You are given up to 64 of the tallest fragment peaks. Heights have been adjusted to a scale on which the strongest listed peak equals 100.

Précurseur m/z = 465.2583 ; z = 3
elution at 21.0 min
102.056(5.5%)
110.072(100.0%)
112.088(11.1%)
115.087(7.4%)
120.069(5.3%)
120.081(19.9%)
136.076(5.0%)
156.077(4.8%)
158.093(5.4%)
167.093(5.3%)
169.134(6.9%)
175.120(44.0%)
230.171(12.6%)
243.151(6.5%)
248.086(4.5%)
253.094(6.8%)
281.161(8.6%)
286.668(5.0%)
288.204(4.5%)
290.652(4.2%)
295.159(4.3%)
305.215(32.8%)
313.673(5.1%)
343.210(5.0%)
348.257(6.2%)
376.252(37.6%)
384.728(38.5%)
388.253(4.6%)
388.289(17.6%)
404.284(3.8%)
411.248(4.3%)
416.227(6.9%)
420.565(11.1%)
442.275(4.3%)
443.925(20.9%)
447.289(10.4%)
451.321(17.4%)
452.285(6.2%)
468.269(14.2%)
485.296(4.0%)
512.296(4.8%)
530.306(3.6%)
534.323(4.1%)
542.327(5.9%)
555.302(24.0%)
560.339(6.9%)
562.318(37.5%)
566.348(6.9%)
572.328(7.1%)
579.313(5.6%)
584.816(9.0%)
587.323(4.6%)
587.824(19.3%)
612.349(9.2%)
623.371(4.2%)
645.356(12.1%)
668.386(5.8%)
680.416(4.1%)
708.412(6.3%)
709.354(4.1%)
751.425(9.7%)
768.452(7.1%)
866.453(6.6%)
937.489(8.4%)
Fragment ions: y1 (175.12), y4 (485.30), y4^2 (243.15), y5 (572.33), y5^2 (286.67), y6^2 (343.21), b1 (376.25), b2 (447.29), b3 (562.32), b4 (709.35), y1-NH3 (158.09), y3-NH3 (411.25), y4-NH3 (468.27), y5-NH3 (555.30), y6-NH3 (668.39), y7-CH4SO (768.45), b4-CH4SO (645.36), a1 (348.26), a3 (534.32), precursor-CH4SO^3 (443.93), Imm-R-NH3 (112.09), cleaved tag (305.22)
Proposed peptide: (tmtpro)-AADM(ox)LSGPRR, near certain, 99%
Modifications: a TMTpro tag on the N-terminus and oxidation on M4
Chemical formula: C51[13C]7H101N17[15N]2O18S
Calculated monoisotopic mass: 1392.7468 Da
Precursor mass error: +4.5 ppm
Cleavages seen: 7 of 9
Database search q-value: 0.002
Species: Mus musculus
Measured neutral mass: 1392.753 Da

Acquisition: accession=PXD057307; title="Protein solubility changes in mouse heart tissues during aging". The sample under study is from Mus musculus. Recorded for this sample: material: heart tissue; fraction: 40. Cleaved with trypsin. Data were collected with HCD fragmentation on Q Exactive HF.